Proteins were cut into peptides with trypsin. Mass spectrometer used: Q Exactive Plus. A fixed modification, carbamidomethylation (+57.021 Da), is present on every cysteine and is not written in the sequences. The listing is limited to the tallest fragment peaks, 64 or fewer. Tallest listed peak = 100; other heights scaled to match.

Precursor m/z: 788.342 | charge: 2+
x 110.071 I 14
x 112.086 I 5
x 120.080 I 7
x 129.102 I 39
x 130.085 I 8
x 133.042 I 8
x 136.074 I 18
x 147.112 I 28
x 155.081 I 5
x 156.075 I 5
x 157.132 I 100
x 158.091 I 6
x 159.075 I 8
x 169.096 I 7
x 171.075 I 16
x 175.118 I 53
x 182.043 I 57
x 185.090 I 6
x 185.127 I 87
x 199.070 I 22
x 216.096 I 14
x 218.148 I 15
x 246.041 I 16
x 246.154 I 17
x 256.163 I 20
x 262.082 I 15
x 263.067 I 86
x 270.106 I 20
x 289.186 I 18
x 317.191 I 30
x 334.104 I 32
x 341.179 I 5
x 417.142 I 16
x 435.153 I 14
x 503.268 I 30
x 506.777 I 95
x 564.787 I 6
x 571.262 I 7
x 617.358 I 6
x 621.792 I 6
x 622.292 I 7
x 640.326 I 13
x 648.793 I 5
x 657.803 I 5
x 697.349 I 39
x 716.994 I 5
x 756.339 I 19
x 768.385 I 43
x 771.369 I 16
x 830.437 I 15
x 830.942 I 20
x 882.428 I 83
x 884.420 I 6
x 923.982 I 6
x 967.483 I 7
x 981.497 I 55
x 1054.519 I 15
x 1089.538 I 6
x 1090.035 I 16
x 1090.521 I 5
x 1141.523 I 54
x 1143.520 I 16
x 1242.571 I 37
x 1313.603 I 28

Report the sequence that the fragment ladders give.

For the precursor at m/z 788.342 in charge state 2+, the neutral mass is 1574.669 Da.

Series: y; read from: C-terminus; start: water plus a proton (19.018):
y1 175.118: +156.100 = R
y2 246.154: +71.036 = A
y3 317.191: +71.037 = A
y4 503.268: +186.077 = W
y5 640.326: +137.058 = H
y6 697.349: +57.023 = G
y7 768.385: +71.036 = A
y8 882.428: +114.043 = N
y9 981.497: +99.069 = V
y10 1141.523: +160.026 = C(+57.02)
y11 1242.571: +101.048 = T
y12 1313.603: +71.032 = A
Beyond the last y ion, up to the whole peptide (MH+): 262.07 = a gap (could be D + M(+15.99), or M + M, in either order)

b ions: N-terminus first, starting mass one proton (1.007):
b2 263.067: +262.060 = a gap (could be D + M(+15.99), in either order)
b3 334.104: +71.037 = A
b4 435.153: +101.049 = T

That gives [262.060]ATCVNAGHWAAR; these steps do not settle the rest.

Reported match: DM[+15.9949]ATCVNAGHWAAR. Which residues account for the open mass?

262.060: DM[+15.9949], 262.062 by calculation
The whole peptide comes to 1574.672 Da, against 1574.669 measured.

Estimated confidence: 99%
Marked peaks: 110.071 imm. H; 112.086 imm. R-NH3; 133.042 imm. C(cam); 158.091 y1-NH3; 175.118 y1; 199.070 b2-CH4SO; 246.154 y2; 262.082 TC internal; 263.067 b2; 270.106 b3-CH4SO; 317.191 y3; 334.104 b3; 417.142 b4-H2O; 435.153 b4; 503.268 y4; 571.262 y10++; 621.792 y11++; 622.292 y11++ isotope; 640.326 y5; 648.793 y12-NH3++; 697.349 y6; 756.339 p-CH4SO++; 768.385 y7; 882.428 y8; 981.497 y9; 1141.523 y10; 1242.571 y11; 1313.603 y12